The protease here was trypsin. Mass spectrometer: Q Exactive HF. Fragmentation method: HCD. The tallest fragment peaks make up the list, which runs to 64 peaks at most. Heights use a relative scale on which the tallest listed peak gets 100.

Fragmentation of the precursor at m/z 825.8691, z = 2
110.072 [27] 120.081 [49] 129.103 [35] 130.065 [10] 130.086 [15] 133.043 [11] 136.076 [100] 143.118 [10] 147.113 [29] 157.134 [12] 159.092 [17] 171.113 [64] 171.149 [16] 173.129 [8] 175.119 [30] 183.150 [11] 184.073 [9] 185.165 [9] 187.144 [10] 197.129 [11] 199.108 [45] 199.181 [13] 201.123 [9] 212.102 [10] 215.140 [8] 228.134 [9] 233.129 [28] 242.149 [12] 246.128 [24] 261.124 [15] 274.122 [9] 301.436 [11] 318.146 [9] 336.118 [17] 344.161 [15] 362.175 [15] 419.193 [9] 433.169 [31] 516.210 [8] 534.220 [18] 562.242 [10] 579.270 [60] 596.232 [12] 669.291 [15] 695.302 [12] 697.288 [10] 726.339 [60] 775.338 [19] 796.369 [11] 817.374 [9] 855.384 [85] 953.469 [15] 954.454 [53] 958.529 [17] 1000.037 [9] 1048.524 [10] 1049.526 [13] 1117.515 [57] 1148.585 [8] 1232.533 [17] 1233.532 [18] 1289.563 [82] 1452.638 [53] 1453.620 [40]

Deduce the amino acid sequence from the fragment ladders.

In neutral form, the 2+ precursor at m/z 825.8691 has a mass of 1649.724 Da.

Beginning at water plus a proton (19.018), read the y ions from the C-terminus:
y1 175.119: +156.101 = R
y(n) 579.270: +404.151 = a stretch of undetermined residues
y(n) 726.339: +147.069 = F
y(n) 855.384: +129.045 = E
y(n) 954.454: +99.070 = V
y(n) 1117.515: +163.061 = Y
y(n) 1232.533: +115.018 = D
y(n) 1289.563: +57.030 = G
y(n) 1452.638: +163.075 = Y
Last y ion to whole peptide (MH+): 198.09 = possibly P + T

Beginning at a proton (1.007), read the b ions from the N-terminus:
b2 199.108: +198.101 = possibly P + T
b3 362.175: +163.067 = Y
b4 419.193: +57.018 = G
b5 534.220: +115.027 = D
b6 697.288: +163.068 = Y

Result: {198.101}YGDYVEF{404.151}R, incomplete where a mass is shown.

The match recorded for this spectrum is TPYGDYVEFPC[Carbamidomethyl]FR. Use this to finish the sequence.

The gap of 198.101 is TP, calculated 198.100.
The gap of 404.151 is PC[Carbamidomethyl]F, calculated 404.152.
Total: 1649.718 Da calculated, 1649.724 Da from the precursor.

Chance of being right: 0.99
Ion assignments: {"y1": 175.12, "y4": 579.27, "y5": 726.34, "y6": 855.38, "y7": 954.45, "y8": 1117.52, "y9": 1232.53, "y10": 1289.56, "y11": 1452.64, "y12++": 775.34, "b2": 199.11, "b3": 362.18, "b4": 419.19, "b5": 534.22, "b6": 697.29, "y4-NH3": 562.24, "b3-H2O": 344.16, "b5-H2O": 516.21, "a2": 171.11, "a6": 669.29, "PY-CO internal": 233.13, "PY internal": 261.12, "PYG internal": 318.15, "YGD internal": 336.12, "PYGD internal": 433.17, "PYGDY internal": 596.23, "PYGDYV internal": 695.30, "immonium F": 120.08, "immonium C(cam)": 133.04, "immonium Y": 136.08, "y9 isotope": 1233.53}